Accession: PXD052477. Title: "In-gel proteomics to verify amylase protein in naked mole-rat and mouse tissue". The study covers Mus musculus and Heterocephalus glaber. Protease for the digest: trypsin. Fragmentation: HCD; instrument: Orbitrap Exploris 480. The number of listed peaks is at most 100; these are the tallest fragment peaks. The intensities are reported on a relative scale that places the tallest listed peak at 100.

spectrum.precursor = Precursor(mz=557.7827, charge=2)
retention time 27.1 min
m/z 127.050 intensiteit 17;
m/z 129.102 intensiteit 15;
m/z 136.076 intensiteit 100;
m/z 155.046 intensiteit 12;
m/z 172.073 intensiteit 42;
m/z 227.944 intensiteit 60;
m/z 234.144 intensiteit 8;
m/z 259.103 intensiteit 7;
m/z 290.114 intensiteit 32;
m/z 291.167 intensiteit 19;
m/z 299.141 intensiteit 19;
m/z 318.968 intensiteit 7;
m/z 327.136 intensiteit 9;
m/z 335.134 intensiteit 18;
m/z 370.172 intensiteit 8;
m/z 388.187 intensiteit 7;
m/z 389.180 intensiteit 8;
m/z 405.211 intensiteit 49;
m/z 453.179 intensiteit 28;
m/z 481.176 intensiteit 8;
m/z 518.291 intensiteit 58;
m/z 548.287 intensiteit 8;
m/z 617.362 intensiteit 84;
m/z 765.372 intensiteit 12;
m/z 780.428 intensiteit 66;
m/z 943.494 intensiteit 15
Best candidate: GNYYVINGSK [moderate, 75%] / GNYYVLNGSK [very low, 25%]
The sequence fits with Ile and with Leu.
Assigned peaks, taking the likeliest candidate: 129.102 is y(1)-H2O+ | 136.076 is immonium Y | 155.046 is b(2)-NH3+ | 172.073 is b(2)+ | 234.144 is y(2)+ | 259.103 is internal NGS | 291.167 is y(3)+ | 299.141 is internal YY-CO | 327.136 is internal YY | 335.134 is b(3)+ | 388.187 is y(4)-NH3+ | 405.211 is y(4)+ | 481.176 is b(4)-NH3+ | 518.291 is y(5)+ | 617.362 is y(6)+ | 780.428 is y(7)+ | 943.494 is y(8)+